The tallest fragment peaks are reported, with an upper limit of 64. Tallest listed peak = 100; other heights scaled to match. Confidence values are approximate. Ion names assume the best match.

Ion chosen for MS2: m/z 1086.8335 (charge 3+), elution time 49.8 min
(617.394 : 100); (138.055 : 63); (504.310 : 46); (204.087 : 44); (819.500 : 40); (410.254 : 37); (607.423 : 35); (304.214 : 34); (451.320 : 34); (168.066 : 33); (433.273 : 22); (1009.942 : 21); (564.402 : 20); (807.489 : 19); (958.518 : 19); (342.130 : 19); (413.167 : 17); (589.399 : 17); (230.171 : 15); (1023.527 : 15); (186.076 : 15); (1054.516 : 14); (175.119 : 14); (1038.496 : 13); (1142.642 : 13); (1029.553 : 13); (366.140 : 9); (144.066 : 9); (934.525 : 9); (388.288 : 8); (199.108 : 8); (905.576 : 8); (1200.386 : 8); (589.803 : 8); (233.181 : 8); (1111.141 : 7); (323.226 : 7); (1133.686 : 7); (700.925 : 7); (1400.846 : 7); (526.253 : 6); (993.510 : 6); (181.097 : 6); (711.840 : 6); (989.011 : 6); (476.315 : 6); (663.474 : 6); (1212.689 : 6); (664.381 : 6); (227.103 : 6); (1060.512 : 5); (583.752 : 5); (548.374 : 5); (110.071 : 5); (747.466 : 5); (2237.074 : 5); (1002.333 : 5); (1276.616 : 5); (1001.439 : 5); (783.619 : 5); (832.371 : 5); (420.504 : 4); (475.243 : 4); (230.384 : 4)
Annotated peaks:
175.119 → y_1
607.423 → y_2
304.214 → y_2++
819.500 → y_4
410.254 → y_4++
934.525 → y_5
589.803 → y_7++
711.840 → y_9++
433.273 → b_1
504.310 → b_2
617.394 → b_3
958.518 → b_6
1029.553 → b_7
1142.642 → b_8
832.371 → y_12-H3PO4++
1009.942 → y_15-H3PO4++
476.315 → a_2
589.399 → a_3
199.108 → int PE-CO
227.103 → int PE
342.130 → int PED
413.167 → int PEDA
526.253 → int PEDAI
Interpretation: [TMTpro]-QAIPEDAIPEES[Phospho]GDEDEDDPDK[TMTpro]R
Posterior probability: 99%
Formula: C120[13C]14H211N30[15N]4O57P
Monoisotopic mass: 3257.4746 Da
Error: +1.2 ppm
Intensity explained: 52%
Protein: Histone deacetylase 1 (HDAC1, Q13547)
Residues: 382-404
Peptide ends: one end was not made by the enzyme
Residues the ladder does not order: P4-D6, P9-D14, E15-D16, E17-D18, P20-D21

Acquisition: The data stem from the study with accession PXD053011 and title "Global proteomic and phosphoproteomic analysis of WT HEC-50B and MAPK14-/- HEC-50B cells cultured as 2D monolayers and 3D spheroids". Organism: Homo sapiens. Sample details: strain: HEC-50B; material: cells; time: 12 days culture; extract: phosphopeptides (Fe-NTA enrichment); mixed conditions: wild type and MAPK14 knockout, 2D monolayer and 3D spheroid; fraction: 2. The sample was digested using trypsin. The spectra come from Orbitrap Exploris 480, and fragmentation was by HCD.